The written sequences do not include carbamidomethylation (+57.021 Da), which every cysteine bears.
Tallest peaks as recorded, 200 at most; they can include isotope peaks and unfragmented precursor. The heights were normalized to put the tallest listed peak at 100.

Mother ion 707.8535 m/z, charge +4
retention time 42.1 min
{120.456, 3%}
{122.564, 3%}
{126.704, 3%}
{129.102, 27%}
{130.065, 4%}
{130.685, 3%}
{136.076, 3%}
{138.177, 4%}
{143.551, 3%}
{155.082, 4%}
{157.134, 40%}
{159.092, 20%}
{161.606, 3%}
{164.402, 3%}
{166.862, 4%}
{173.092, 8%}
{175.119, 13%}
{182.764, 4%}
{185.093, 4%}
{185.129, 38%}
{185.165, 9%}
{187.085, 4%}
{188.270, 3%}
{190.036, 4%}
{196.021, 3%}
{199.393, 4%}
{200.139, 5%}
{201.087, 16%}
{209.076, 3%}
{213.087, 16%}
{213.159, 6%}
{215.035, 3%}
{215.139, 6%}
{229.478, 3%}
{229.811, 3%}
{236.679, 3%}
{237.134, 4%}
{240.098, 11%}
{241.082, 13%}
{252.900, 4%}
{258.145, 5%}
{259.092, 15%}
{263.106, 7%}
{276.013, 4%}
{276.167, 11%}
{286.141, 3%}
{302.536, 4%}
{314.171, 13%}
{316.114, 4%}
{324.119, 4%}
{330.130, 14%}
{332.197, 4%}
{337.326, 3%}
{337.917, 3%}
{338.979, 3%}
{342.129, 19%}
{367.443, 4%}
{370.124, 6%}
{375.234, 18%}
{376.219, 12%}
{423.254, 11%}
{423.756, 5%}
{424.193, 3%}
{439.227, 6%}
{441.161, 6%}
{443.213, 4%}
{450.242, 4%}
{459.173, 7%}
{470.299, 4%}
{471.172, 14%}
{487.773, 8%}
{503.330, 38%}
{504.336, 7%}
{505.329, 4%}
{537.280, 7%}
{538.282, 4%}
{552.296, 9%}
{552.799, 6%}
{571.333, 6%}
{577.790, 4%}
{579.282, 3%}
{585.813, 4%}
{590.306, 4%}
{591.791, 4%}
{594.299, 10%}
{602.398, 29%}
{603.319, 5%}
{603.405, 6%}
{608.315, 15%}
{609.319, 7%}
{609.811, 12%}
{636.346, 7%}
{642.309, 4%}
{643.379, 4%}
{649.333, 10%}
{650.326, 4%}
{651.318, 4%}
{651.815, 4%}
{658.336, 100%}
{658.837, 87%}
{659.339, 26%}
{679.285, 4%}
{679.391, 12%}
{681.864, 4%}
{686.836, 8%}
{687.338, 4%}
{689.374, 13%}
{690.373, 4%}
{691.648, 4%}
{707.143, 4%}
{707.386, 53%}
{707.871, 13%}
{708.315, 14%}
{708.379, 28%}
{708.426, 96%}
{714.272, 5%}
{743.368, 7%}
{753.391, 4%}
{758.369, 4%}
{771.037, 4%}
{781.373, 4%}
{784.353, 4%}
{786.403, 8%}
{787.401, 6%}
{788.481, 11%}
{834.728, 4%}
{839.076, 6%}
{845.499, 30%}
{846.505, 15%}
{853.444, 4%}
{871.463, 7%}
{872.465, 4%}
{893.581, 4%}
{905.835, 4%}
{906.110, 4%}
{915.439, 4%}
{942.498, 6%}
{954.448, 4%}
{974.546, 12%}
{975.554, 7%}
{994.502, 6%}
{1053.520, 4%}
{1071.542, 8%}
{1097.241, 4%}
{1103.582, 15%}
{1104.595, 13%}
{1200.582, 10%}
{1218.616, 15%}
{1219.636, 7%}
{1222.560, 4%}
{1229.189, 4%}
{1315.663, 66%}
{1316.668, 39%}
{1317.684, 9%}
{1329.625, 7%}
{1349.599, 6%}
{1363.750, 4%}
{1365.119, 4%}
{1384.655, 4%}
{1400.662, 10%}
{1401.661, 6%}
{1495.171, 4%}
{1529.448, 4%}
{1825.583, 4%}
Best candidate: IAEEEAKAKEEEGVPDEEGWVKVTR
Estimated probability: 99%
Mods: none | Elemental formula: C122H194N32O45 | Error: -0.9 ppm | Matched intensity: 54% | Bond coverage: 14 of 24 | Measured neutral mass: 2827.385 Da
Matched peaks: 157.134: a2, 159.092: Imm-W, 173.092: int(AE-CO), 175.119: y1, 185.093: int(PD-CO), 185.129: b2, 200.139: int(AK), 201.087: int(AE), 213.087: int(PD), 241.082: int(EE-H2O), 258.145: int(KE), 259.092: int(EE), 276.167: y2, 286.141: int(EGV), 314.171: b3, 316.114: int(EEG), 324.119: int(PDE-H2O), 330.130: int(AEE), 342.129: int(PDE), 375.234: y3, 423.254: y7^2, 423.756: y7^2 13C, 439.227: y11^3, 443.213: b4, 459.173: int(AEEE), 471.172: int(PDEE), 487.773: y8^2, 503.330: y4, 504.336: y4 13C, 552.296: y9^2, 552.799: y9^2 13C, 602.398: y5, 603.405: y5 13C, 609.811: y10^2, 649.333: y11-H2O^2, 658.336: y11^2, 658.837: y11^2 13C, 659.339: y11^2 13C2, 714.272: int(PDEEGW), 788.481: y6, 839.076: y22^3, 845.499: y7, 846.505: y7 13C, 974.546: y8, 975.554: y8 13C, 1103.582: y9, 1104.595: y9 13C, 1218.616: y10, 1315.663: y11, 1316.668: y11 13C

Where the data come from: The analysed material came from Homo sapiens. Experimental condition: clinical group: histologically normal; time: fetal; material: ovary; extract: basic reversed-phase peptide fractionation; method: basic reversed-phase fractionation, LTQ Orbitrap Elite; fraction: 18. Proteins were subjected to digestion with trypsin. Note that fragmentation was by HCD.